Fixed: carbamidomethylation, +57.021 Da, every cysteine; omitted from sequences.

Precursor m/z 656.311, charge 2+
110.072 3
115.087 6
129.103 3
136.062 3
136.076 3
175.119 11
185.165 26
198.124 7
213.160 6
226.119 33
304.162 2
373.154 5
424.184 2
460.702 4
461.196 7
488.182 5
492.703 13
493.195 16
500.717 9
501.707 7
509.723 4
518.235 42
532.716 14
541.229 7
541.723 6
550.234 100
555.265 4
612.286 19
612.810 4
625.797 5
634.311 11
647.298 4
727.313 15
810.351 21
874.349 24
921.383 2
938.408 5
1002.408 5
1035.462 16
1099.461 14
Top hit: LVPQM(ox)DGGGHER
Estimated confidence: secure
Monoisotopic mass: 1310.6037 Da | Intensity explained: 84% | Bond coverage: 8 of 11 | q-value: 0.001 | Taxon: Candidatus Nitrospira | Order taken from the database: L1-V2, G8-H10
Fragment assignments: 110.072: H immonium | 175.119: y1 | 185.165: a2 | 198.124: internal PQ-CO | 213.160: b2 | 226.119: internal PQ | 304.162: y2 | 373.154: internal PQM(ox) | 488.182: internal PQM(ox)D | 492.703: y9-H2O^2 | 493.195: y9-NH3^2 | 501.707: y9^2 | 518.235: y10-CH4SO^2 | 541.229: y10-H2O^2 | 541.723: y10-NH3^2 | 550.234: y10^2 | 555.265: y5 | 612.286: y6 | 727.313: y7 | 810.351: y8-CH4SO | 874.349: y8 | 938.408: y9-CH4SO | 1002.408: y9 | 1035.462: y10-CH4SO | 1099.461: y10

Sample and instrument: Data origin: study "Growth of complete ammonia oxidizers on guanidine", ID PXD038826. Species sampled: Candidatus Nitrospira inopinata. Proteolytic enzyme: trypsin. Spectra were acquired by HCD fragmentation; the instrument was Q Exactive HF.